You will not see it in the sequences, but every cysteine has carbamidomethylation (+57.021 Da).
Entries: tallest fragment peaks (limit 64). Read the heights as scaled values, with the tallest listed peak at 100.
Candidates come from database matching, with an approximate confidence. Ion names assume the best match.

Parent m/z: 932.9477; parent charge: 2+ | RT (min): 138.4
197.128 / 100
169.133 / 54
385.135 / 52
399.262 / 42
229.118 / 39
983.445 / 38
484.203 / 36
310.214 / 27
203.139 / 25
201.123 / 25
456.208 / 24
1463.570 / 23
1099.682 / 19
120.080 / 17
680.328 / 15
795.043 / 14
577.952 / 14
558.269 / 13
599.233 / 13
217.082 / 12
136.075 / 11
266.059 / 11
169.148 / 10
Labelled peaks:
203.139: y2 +IA
399.262: y4 +PV
229.118: b2 +DL
558.269: b5 +LSE
983.445: b8 +YDF
201.123: a2
310.214: PVI internal
385.135: PGDD internal
484.203: PGDDV internal
120.080: immonium F
136.075: immonium Y
Rank 1: DLLSEYDFPGDDVPVIA [highly likely]
Elemental formula: C85H125N17O30
Calculated mass: 1863.8778 Da
Share of listed intensity explained: 51%
Bonds covered: 5 of 16
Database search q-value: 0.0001
Measured neutral mass: 1863.881 Da
Termini: one end was not made by the enzyme
Order not shown by the fragments: D1-L2, L3-E5, Y6-F8, P9-V13, P14-V15, I16-A17

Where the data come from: The material is from Staphylococcus aureus. The study asks how Staphylococcus aureus maintains population fitness in stationary phase after growth with excess glucose, proposing that acetate-induced protein damage triggers ClpXP-dependent cell death by degrading antioxidant capacity. Proteomes of a clpP mutant and wild type were compared in stationary phase, with three biological replicates per group. Enzyme used for proteolysis: trypsin. The mass spectrometer used for acquisition was Orbitrap Fusion Lumos.